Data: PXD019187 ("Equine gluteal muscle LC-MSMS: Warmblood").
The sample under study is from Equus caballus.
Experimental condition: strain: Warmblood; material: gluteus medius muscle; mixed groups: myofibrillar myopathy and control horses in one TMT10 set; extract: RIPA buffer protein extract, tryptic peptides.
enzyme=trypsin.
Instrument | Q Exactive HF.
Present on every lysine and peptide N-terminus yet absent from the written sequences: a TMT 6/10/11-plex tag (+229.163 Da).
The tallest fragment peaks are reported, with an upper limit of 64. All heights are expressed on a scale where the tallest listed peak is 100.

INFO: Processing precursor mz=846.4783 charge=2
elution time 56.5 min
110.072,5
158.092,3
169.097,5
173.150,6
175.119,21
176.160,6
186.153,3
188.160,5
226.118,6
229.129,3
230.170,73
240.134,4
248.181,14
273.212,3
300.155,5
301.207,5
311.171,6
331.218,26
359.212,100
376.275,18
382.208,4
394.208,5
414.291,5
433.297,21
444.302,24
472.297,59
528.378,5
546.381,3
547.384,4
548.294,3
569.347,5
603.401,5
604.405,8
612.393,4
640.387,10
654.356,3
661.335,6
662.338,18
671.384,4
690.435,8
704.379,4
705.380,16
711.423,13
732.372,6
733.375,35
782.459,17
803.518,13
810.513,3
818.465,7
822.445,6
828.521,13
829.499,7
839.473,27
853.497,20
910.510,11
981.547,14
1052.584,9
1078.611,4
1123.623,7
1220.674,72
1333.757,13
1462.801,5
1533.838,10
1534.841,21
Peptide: EMIKAGMNIAR [moderate, 80%]; EIMKAGMNIAR [very low, 15%]
Precursor neutral mass: 1690.942 Da
What each peak is for the first candidate:
y1-NH3	158.09
y1	175.12
y2-NH3	229.13
whole tag	230.17
a1	331.22
b1	359.21
y6	661.34
y7	732.37
b8	1333.76